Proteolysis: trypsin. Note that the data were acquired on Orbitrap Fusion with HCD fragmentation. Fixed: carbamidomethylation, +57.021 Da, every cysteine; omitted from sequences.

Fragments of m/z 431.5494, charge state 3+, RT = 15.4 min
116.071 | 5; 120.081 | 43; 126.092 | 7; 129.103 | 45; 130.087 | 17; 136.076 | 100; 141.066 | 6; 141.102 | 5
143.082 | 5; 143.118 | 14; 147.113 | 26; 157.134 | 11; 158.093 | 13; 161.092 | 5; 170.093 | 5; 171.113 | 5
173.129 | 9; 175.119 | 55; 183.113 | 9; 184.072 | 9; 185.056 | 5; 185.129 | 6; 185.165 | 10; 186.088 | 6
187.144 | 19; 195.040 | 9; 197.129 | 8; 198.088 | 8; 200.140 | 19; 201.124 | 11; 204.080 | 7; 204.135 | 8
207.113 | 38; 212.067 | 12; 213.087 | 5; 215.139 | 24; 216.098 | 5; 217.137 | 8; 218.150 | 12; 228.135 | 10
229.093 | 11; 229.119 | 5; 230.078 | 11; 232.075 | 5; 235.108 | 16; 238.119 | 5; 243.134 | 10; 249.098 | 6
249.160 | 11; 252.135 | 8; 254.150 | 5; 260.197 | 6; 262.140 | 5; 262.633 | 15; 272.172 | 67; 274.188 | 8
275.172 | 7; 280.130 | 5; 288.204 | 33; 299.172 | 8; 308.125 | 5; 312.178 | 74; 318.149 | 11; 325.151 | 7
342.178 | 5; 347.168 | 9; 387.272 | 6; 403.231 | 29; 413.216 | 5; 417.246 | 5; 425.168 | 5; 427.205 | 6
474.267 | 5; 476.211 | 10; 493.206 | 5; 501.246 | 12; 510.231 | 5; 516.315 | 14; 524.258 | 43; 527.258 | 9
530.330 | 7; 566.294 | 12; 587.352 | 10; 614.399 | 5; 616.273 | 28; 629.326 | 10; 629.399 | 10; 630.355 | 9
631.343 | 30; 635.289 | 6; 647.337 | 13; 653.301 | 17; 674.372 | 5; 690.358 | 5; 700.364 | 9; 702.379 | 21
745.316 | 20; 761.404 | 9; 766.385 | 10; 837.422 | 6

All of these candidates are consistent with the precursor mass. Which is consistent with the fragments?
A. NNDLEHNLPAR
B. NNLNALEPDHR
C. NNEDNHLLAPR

NNLNALEPDHR, option B.

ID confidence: 0.99
Peak annotations:
| m/z | ion |
|---|---|
| 175.12 | y1 |
| 312.18 | y2 |
| 427.21 | y3 |
| 524.26 | y4 |
| 262.63 | y4²⁺ |
| 653.30 | y5 |
| 766.39 | y6 |
| 837.42 | y7 |
| 229.09 | b2 |
| 342.18 | b3 |
| 527.26 | b5 |
| 158.09 | y1-NH3 |
| 635.29 | y5-H2O |
| 318.15 | y5-H2O²⁺ |
| 212.07 | b2-NH3 |
| 325.15 | b3-NH3 |
| 510.23 | b5-NH3 |
| 299.17 | internal LNA |
| 413.22 | internal NLNA |